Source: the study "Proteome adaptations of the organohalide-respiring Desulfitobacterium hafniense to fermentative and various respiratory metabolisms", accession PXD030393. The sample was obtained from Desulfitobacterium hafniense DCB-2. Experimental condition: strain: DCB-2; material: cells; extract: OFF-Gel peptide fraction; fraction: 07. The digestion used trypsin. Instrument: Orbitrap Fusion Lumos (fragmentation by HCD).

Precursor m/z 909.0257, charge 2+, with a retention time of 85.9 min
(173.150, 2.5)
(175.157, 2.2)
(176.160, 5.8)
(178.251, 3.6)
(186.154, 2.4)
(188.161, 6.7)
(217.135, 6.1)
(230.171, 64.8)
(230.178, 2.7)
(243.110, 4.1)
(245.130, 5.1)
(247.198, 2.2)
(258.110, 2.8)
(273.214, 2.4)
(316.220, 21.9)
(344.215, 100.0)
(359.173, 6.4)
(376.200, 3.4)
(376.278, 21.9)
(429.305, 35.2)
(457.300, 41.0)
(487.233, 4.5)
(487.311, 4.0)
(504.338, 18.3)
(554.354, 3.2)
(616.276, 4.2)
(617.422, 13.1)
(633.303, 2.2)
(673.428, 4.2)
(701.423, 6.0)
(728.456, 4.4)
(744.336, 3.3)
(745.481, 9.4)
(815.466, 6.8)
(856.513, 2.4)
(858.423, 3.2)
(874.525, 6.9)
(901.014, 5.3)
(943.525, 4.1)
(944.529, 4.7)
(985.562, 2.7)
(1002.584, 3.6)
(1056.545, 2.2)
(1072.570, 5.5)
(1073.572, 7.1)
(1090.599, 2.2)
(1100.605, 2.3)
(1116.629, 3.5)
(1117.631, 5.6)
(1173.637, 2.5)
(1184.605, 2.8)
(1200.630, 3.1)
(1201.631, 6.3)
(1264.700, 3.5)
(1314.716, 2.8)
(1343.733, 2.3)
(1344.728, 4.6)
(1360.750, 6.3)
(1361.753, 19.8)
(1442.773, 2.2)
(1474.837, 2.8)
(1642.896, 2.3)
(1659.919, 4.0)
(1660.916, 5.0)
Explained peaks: {"376.278": "y1 +K[TMT6plex]", "504.338": "y2 +Q", "617.422": "y3 +L", "745.481": "y4 +Q", "874.525": "y5 +E", "1002.584": "y6 +Q", "1116.629": "y7 +N", "1360.750": "y9 +PF", "344.215": "b1 +[TMT6plex]-N", "457.300": "b2 +L", "554.354": "b3 +P", "701.423": "b4 +F", "815.466": "b5 +N", "943.525": "b6 +Q", "1072.570": "b7 +E", "1200.630": "b8 +Q", "487.311": "y2-NH3", "728.456": "y4-NH3", "856.513": "y5-H2O", "985.562": "y6-NH3", "1343.733": "y9-NH3", "316.220": "a1", "429.305": "a2", "673.428": "a4", "217.135": "internal PF-CO", "243.110": "internal NQ", "245.130": "internal PF", "258.110": "internal QE", "359.173": "internal PFN", "487.233": "internal PFNQ", "616.276": "internal PFNQE", "744.336": "internal PFNQEQ", "230.171": "intact tag", "944.529": "b6 13C", "1073.572": "b7 13C"}
Leading candidate: [TMT6plex]-NLPFNQEQLQK[TMT6plex]
Posterior probability: 99%
Competing matches: -
Modifications: a TMT 6/10/11-plex tag on the N-terminus and a TMT 6/10/11-plex tag on K11
Chemical formula: C76[13C]8H135N19[15N]2O23
Precursor error: +6.6 ppm
Share of listed intensity explained: 79%
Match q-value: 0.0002
Protein: Diaminopimelate decarboxylase (lysA, B8G0D4)
Location: 5-15
Taxon: Desulfitobacterium hafniense
Observed mass: 1816.037 Da
Order not fixed by the main ion series: none